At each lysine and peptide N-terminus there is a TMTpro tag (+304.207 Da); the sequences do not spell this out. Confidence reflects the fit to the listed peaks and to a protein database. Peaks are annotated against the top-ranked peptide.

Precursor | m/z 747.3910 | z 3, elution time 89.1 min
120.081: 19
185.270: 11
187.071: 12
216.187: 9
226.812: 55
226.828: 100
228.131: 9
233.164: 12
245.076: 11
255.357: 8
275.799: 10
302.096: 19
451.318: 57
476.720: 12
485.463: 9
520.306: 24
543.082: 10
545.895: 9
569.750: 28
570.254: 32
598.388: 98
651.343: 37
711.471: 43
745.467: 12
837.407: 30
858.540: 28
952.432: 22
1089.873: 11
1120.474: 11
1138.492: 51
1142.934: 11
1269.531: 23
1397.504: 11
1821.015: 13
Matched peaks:
451.318 y1 +K
598.388 y2 +F
711.471 y3 +I
858.540 y4 +F
520.306 b2 +SQ
651.343 b3 +M
837.407 b5 +GE
952.432 b6 +D
1138.492 b8 +EG
1269.531 b9 +M
1120.474 b8-H2O
187.071 GE internal
245.076 ED internal
302.096 GED internal
120.081 immonium F
Candidate sequences:
1) SQMGEDEGMLFIFK | 99%
Modifications: only the fixed ones | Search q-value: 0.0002 | Protein's organism: Bdellovibrio bacteriovorus | Stretches of unproven order: S1-Q2, G4-E5, E7-G8

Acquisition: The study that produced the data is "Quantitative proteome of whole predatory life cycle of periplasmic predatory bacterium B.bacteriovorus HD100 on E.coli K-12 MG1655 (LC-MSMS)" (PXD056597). The sample was obtained from Bdellovibrio bacteriovorus HD100. The sample: strain: HD100 and K-12 MG1655; material: cell pellet; genotype: wild type; medium: Ca/HEPES buffer. Digestion protease: trypsin. Acquisition was done on Orbitrap Fusion Lumos.